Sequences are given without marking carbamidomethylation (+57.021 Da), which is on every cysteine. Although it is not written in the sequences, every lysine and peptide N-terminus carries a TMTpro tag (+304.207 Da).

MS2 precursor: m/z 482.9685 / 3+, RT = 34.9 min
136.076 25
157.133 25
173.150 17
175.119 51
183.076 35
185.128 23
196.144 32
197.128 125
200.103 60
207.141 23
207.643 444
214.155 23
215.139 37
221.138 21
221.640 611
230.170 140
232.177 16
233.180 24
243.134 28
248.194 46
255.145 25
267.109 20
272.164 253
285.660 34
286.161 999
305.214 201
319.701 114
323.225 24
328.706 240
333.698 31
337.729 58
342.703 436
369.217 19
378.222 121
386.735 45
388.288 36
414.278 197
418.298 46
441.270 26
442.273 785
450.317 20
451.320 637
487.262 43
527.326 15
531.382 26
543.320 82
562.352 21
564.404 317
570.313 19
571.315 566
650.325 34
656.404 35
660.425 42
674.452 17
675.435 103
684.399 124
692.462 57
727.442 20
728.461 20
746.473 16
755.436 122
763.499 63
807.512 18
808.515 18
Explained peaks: 157.133: internal-LA-CO, 185.128: internal-LA, 200.103: internal-AQ, 215.139: internal-EL-CO, 221.640: b1++, 243.134: internal-EL, 286.161: b2++, 305.214: tag ion, 333.698: b3-H2O++, 342.703: b3++, 369.217: b4-H2O++, 378.222: b4++, 414.278: a1, 442.273: b1, 451.320: y1, 543.320: a2, 564.404: y2, 571.315: b2, 656.404: a3, 674.452: y3-H2O, 675.435: y3-NH3, 684.399: b3, 692.462: y3, 727.442: a4, 746.473: y4-NH3, 755.436: b4, 763.499: y4
Top hit: HELAQLK
How sure: confident
Modified residues: only the fixed ones | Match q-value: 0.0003 | Neutral mass: 1445.884 Da

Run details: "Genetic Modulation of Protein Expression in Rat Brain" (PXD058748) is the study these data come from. Sample source (organism): Rattus norvegicus. Enzymatic digestion was performed using trypsin. These are HCD spectra acquired on Orbitrap Fusion.